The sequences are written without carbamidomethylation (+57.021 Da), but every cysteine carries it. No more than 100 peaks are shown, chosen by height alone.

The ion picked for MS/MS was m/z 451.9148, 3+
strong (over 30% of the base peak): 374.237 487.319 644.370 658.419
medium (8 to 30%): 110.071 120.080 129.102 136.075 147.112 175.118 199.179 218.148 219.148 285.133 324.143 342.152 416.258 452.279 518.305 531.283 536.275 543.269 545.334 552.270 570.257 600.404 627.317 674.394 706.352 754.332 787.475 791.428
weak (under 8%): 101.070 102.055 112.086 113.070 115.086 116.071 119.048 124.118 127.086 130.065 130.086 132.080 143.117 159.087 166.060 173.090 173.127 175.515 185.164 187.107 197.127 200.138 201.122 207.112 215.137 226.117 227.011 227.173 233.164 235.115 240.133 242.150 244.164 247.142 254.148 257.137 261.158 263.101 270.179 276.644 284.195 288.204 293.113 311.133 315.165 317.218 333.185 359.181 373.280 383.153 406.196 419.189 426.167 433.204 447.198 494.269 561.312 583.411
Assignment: AKDFYEILGVAK
Chance of being right: 99%
Other possibilities: none found
Elemental formula: C64H100N14O18 | Mass error: -8.4 ppm | Matched intensity: 35% | Bond coverage: 8 of 11 | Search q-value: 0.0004 | From protein: J domain-containing protein (PPAR00522_LOCUS6039, A0A7S0UVL7) | Measured neutral mass: 1352.723 Da
Ions assigned:
y1+ +K	147.11
y2+ +A	218.15
y3+ +V	317.22
y4+ +G	374.24
y5+ +L	487.32
y5++	244.16
y6+ +I	600.40
b2+ +AK	200.14
b3+ +D	315.17
b6+ +FYE	754.33
y1-H2O+	129.10
y1-NH3+	130.09
y2-NH3+	201.12
int LGV	270.18
int ILG	284.20
int YEI	406.20
int DFY	426.17
E immonium	102.06
F immonium	120.08
Y immonium	136.08

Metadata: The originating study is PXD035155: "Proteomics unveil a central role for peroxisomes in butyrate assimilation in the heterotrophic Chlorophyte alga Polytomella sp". Biological source: Polytomella sp. SAG 198.80. Sample conditions: strain: SAG 198.80; material: cells; medium: HAP medium with acetate (1 gC/L); time: exponential growth phase. The digesting enzyme was trypsin. Analysis was carried out on Q Exactive HF.